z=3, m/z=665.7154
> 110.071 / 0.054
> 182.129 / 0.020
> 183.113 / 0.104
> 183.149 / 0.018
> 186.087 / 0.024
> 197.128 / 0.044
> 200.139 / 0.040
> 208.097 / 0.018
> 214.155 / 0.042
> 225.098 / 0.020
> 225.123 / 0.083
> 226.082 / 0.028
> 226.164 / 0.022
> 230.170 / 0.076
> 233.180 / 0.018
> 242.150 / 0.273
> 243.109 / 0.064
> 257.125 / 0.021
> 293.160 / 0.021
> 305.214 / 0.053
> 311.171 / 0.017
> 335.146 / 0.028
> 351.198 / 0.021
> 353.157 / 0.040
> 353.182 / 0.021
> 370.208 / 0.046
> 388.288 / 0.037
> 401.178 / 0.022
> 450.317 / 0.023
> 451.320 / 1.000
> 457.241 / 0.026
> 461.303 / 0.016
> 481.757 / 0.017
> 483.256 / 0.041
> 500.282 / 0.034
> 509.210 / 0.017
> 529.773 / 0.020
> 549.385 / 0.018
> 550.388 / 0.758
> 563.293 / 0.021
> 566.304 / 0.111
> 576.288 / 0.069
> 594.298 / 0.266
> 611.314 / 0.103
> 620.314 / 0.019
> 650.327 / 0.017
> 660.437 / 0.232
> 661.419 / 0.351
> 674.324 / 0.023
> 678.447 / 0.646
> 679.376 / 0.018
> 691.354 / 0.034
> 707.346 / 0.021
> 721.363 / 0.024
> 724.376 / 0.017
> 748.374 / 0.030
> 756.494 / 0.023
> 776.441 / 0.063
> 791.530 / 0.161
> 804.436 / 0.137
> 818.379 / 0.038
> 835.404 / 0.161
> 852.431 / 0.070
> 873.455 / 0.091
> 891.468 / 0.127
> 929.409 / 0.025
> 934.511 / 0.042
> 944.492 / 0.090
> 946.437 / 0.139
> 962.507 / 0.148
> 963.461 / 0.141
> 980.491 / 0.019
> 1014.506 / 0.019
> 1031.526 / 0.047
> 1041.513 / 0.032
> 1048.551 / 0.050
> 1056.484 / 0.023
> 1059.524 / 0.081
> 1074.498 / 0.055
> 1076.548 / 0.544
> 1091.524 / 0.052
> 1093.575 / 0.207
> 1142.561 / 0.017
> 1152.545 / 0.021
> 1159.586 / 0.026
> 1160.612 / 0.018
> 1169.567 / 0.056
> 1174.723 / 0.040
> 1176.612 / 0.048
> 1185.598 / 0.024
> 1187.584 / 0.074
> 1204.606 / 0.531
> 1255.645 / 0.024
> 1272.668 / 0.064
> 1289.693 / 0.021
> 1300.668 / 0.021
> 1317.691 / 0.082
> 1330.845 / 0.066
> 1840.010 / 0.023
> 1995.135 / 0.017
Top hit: LQQSHPLSANQIQVK[+304.2071] [near certain, 99%]
Monoisotopic mass: 1994.1234 Da | Mass error: +0.5 ppm | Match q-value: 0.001 | Measured neutral mass: 1994.124 Da | Order not shown by the fragments: L1-Q2
Marked peaks: 451.320 -> y1; 550.388 -> y2; 678.447 -> y3; 1076.548 -> b10; 1204.606 -> b11; 661.419 -> y3-NH3; 242.150 -> b2; 594.298 -> b5; 660.437 -> y3-H2O; 791.530 -> y4; 962.507 -> b9; 804.436 -> b7; 891.468 -> b8; 566.304 -> a5; 611.314 -> int. PLSANQ; 873.455 -> b8-H2O; 944.492 -> b9-H2O; 225.123 -> b2-NH3; 1317.691 -> b12; 1059.524 -> b10-NH3; 1187.584 -> b11-NH3; 576.288 -> b5-H2O; 243.109 -> int. NQ; 776.441 -> a7; 110.071 -> imm. H; 305.214 -> cleaved tag; 1048.551 -> a10; 1176.612 -> a11; 370.208 -> b3; 214.155 -> a2; 934.511 -> a9; 483.256 -> int. PLSAN; 353.157 -> int. QSH; 691.354 -> b6; 335.146 -> int. QSH-H2O; 457.241 -> b4; 186.087 -> int. AN; 674.324 -> b6-NH3; 226.164 -> y1 2+; 401.178 -> int. SANQ; 1289.693 -> a12; 1300.668 -> b12-NH3; 353.182 -> b3-NH3; 257.125 -> int. QQ; 529.773 -> b10-H2O 2+; 225.098 -> int. SH; 1995.135 -> precursor; 481.757 -> b9 2+

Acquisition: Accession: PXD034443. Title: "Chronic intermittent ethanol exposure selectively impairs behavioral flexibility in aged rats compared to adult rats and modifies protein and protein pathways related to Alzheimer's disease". The material is from Rattus norvegicus. The sample: material: hippocampus; time: young adult (8 weeks old at start); tmt mix: ethanol gavage and water gavage rats; fraction: 24. The proteins had been digested by trypsin. Tandem mass spectra were obtained on Q Exactive HF.